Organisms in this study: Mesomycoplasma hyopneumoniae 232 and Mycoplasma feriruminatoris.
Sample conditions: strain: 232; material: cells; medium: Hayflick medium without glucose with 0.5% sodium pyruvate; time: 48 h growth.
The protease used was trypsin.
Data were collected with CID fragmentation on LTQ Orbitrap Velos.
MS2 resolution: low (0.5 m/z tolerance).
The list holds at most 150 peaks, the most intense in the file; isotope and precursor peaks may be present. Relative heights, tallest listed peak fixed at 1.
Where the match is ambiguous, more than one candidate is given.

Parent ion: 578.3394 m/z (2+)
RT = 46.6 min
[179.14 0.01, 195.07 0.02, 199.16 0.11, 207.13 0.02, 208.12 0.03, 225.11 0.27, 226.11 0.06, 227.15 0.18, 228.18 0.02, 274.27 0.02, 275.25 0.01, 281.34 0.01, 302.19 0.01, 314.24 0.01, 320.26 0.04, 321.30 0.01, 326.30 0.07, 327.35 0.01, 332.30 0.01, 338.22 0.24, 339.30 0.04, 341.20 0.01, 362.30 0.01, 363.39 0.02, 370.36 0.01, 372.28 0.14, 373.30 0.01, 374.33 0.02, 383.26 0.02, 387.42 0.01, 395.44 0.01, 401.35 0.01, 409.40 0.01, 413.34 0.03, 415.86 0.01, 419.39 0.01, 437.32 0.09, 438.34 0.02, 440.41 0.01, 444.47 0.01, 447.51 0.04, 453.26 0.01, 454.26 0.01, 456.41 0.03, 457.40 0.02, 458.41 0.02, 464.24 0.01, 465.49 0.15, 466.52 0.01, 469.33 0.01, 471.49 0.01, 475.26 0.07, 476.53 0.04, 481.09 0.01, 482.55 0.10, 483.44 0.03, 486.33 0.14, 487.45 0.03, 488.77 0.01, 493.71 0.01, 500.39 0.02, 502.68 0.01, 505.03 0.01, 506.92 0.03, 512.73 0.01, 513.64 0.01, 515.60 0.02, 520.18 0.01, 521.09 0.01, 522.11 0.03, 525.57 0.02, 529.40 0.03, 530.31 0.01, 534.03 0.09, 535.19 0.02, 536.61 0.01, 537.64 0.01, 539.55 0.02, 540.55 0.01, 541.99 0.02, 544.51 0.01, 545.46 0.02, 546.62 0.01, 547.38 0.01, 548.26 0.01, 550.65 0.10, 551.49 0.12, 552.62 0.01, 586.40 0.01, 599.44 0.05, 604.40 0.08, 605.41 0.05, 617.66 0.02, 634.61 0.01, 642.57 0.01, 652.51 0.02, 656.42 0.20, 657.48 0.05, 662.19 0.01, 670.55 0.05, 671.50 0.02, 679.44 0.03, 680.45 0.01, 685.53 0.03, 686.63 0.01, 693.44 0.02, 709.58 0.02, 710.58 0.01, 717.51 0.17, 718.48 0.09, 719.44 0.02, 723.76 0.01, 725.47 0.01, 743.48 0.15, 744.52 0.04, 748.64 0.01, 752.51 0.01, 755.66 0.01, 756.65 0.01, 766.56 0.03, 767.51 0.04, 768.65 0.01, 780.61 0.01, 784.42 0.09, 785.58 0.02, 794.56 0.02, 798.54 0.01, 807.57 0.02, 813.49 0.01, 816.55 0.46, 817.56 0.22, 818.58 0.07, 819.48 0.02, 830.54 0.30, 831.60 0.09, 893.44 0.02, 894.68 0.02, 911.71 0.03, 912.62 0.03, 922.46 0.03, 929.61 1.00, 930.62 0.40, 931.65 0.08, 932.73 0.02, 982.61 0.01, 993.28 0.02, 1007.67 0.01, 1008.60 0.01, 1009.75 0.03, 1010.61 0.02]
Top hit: IIVSSGLNPQK - 0.99
Elemental formula: C51H90N14O16; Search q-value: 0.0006; Protein: nicotinate phosphoribosyltransferase (mhp408, Q600P7); Residues: 268-278; Measured neutral mass: 1154.664 Da
Fragment annotation:
372.28  y3
486.33  y4
599.44  y5
656.42  y6
743.48  y7
830.54  y8
929.61  y9
465.49  y9²⁺
227.15  b2
326.30  b3
413.34  b4
670.55  b7
784.42  b8
1009.75  b10
652.51  b7-H2O
766.56  b8-H2O
767.51  b8-NH3
199.16  a2
529.40  a6
373.30  y3 isotope
487.45  y4 isotope
657.48  y6 isotope
671.50  b7 isotope
744.52  y7 isotope
768.65  b8-NH3 isotope
785.58  b8 isotope
831.60  y8 isotope
930.62  y9 isotope
1010.61  b10 isotope